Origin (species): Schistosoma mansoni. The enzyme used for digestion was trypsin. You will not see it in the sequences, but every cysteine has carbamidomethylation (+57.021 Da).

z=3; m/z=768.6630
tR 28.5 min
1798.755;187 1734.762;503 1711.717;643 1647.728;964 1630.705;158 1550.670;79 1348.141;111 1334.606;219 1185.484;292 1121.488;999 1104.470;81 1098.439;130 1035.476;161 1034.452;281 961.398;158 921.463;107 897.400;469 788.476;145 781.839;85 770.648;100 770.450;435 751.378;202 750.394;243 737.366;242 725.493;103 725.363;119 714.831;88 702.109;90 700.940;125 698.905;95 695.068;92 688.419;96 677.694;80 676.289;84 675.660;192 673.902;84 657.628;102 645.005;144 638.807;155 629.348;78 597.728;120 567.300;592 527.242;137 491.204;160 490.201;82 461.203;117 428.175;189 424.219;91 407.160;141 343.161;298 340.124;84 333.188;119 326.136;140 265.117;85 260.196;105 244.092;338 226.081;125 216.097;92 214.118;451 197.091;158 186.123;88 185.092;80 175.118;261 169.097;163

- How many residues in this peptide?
  A total of 20 residues.

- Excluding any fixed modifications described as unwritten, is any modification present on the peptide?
  Reportable modification: yes; oxidation on M15.

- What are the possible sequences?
  VNEYSPSENVSHCSM[Oxidation]PHSAR
Confidence in the match: confident, 99%
Could also be: none

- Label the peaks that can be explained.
  y1 at 175.118, a2 at 186.123, b2-NH3 at 197.091, b2 at 214.118, b3-NH3 at 326.136, y3 at 333.188, b3 at 343.161, internal PSEN at 428.175, internal PSENV at 527.242, y5 at 567.300, y7-CH4SO at 737.366, y8-CH4SO at 897.400, y8 at 961.398, y9-CH4SO at 1034.452, y10-CH4SO at 1121.488, y10 at 1185.484, y12-CH4SO at 1334.606, y14-CH4SO at 1550.670, y15-CH4SO at 1647.728, y15 at 1711.717, y16-CH4SO at 1734.762, y16 at 1798.755

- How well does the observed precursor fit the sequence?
  The theoretical value, m/z 768.6638, yields a relative error of -1.0 ppm.

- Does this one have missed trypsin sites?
  No, none.